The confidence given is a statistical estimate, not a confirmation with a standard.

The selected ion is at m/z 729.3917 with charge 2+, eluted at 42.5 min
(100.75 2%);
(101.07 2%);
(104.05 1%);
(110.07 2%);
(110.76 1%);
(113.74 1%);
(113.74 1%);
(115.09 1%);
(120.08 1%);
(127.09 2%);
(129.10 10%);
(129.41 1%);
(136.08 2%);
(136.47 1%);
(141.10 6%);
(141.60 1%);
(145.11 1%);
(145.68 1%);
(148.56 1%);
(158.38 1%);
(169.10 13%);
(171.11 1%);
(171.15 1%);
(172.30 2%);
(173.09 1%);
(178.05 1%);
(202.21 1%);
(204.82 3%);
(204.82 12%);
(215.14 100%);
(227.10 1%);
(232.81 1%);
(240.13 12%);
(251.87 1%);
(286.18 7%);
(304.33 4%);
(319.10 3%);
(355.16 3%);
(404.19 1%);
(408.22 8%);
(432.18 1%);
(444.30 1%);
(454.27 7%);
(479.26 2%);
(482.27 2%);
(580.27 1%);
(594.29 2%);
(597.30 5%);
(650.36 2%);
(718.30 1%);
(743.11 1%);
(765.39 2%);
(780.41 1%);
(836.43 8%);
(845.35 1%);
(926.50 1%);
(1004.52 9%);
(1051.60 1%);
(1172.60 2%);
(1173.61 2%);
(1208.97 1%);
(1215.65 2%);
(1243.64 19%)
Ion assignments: 101.07 is imm Q | 141.10 is internal-PA-CO | 169.10 is internal-PA | 215.14 is y2 | 227.10 is internal-PE | 240.13 is internal-PAA | 286.18 is y3 | 355.16 is internal-PEQ | 408.22 is internal-PAAPA | 454.27 is y5 | 580.27 is b6-NH3 | 594.29 is internal-PEQPAA | 597.30 is b6 | 765.39 is b8 | 836.43 is b9 | 1004.52 is b11 | 1172.60 is b13 | 1173.61 is b13 M+1 | 1215.65 is a14 | 1243.64 is b14
Peptide candidates:
1. GGKPEQPAAPAPAAPV | strong, 90%
Modified residues: none
Calculated monoisotopic mass: 1456.7674 Da
Cleavages seen: 6 of 15
Measured neutral mass: 1456.769 Da
Termini: one end was not made by the enzyme
Stretches of unproven order: G1-Q6, P7-A8, P10-A11, P12-A13, P15-V16

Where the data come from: Digestion of the proteins employed trypsin. Mass spectrometer: Q Exactive.